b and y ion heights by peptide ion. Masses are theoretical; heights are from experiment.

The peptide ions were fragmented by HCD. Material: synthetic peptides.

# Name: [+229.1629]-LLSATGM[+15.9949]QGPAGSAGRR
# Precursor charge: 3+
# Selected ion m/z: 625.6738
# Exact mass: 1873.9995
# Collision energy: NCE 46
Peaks
175.119 Th / 100 = y1
543.370 Th / 96 = b3
343.254 Th / 86 = b1
772.477 Th / 79 = b6
456.338 Th / 76 = b2
614.407 Th / 65 = b4
715.455 Th / 38 = b5
386.215 Th / 28 = y8++
414.725 Th / 24 = y9++
230.143 Th / 15 = y4++
603.332 Th / 15 = y6
828.443 Th / 14 = y9
771.422 Th / 10 = y8
674.369 Th / 9 = y7
478.755 Th / 8 = y10++
302.170 Th / 6 = y6++
546.311 Th / 6 = y5
273.659 Th / 5 = y5++
459.279 Th / 5 = y4
331.220 Th / 4 = y2
388.242 Th / 3 = y3

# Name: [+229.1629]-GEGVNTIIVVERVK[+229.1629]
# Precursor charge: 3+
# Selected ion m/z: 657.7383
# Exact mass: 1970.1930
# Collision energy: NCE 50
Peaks
686.367 Th / 100 = b5
376.276 Th / 89 = y1
473.256 Th / 79 = b3
572.324 Th / 76 = b4
787.415 Th / 62 = b6
416.234 Th / 36 = b2
475.344 Th / 29 = y2
900.499 Th / 27 = b7
287.192 Th / 21 = b1
1071.709 Th / 15 = y7
958.625 Th / 11 = y6
631.445 Th / 9 = y3
1013.583 Th / 9 = b8
859.556 Th / 8 = y5
1184.793 Th / 6 = y8
1399.883 Th / 6 = y10
1285.840 Th / 5 = y9

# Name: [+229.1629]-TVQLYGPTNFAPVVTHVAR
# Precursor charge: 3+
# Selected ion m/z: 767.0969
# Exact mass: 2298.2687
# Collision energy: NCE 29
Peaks
878.521 Th / 100 = y8
834.492 Th / 50 = b5
891.514 Th / 43 = b6
671.429 Th / 37 = b4
949.558 Th / 27 = y9
558.345 Th / 21 = b3
439.764 Th / 16 = y8++
682.399 Th / 14 = y6
583.331 Th / 9 = y5
1096.626 Th / 9 = y10
1210.669 Th / 8 = y11
781.468 Th / 7 = y7
1203.657 Th / 7 = b9
430.286 Th / 5 = b2
482.283 Th / 5 = y4
1089.614 Th / 5 = b8
1421.763 Th / 5 = b11
175.119 Th / 4 = y1
1311.717 Th / 4 = y12
1350.725 Th / 4 = b10
475.283 Th / 3 = y9++
246.156 Th / 2 = y2
331.218 Th / 2 = b1
341.703 Th / 2 = y6++
345.224 Th / 2 = y3
1465.791 Th / 2 = y14
391.238 Th / 1 = y7++
1408.770 Th / 1 = y13